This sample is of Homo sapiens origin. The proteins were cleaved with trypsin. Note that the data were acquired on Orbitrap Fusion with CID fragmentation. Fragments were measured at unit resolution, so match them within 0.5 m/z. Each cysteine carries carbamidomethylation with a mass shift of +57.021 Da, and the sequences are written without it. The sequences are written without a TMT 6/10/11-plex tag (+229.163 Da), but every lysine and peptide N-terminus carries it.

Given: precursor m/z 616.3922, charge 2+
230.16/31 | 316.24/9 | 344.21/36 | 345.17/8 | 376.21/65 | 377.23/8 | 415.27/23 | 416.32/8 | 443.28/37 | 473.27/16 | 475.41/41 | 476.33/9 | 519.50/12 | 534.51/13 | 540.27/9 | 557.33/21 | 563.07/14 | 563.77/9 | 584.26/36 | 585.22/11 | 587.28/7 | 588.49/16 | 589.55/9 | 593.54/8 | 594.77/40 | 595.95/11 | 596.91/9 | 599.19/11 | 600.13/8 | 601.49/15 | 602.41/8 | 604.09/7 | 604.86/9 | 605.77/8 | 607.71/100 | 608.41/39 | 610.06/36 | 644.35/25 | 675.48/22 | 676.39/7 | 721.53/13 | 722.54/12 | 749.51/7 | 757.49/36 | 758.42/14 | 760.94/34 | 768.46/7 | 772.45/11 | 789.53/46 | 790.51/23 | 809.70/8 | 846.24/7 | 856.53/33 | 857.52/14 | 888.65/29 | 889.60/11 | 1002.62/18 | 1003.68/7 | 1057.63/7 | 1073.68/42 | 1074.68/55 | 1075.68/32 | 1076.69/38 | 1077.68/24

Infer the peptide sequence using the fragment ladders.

The precursor is at m/z 616.3922, its charge is 2+, and its neutral mass is 1230.770 Da.

y series | from C-terminus | start H2O + H+ (19.018):
y1 376.21: +357.19 = K(+229.16)
y2 475.41: +99.20 = V
y3 588.49: +113.08 = L/I
y4 675.48: +86.99 = S
y5 789.53: +114.05 = N
y6 888.65: +99.12 = V
From the last y ion to the intact peptide (MH+): 343.13 = N with the terminal +229.16

Beginning at a proton (1.007), read the b ions from the N-terminus:
b1 344.21: +343.20 = N with the terminal +229.16
b2 443.28: +99.07 = V
b3 557.33: +114.05 = N
b4 644.35: +87.02 = S
b5 757.49: +113.14 = L/I
b6 856.53: +99.04 = V
From the final b ion to the whole peptide (MH+ minus water): 357.24 = K(+229.16)

Record: peptide NVNSIVK, matched; mass 1230.770 Da, calculated. The steps do not tell L from I, so the letters chosen there are not shown by the ladders.

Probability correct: 0.99
Peak identities: 316.24 [a1], 344.21 [b1], 376.21 [y1], 377.23 [y1 13C], 415.27 [a2], 443.28 [b2], 475.41 [y2], 476.33 [y2 13C], 540.27 [b3-NH3], 557.33 [b3], 588.49 [y3], 607.71 [parent-H2O 2+], 644.35 [b4], 675.48 [y4], 676.39 [y4 13C], 757.49 [b5], 758.42 [b5 13C], 772.45 [y5-NH3], 789.53 [y5], 790.51 [y5 13C], 856.53 [b6], 857.52 [b6 13C], 888.65 [y6], 889.60 [y6 13C]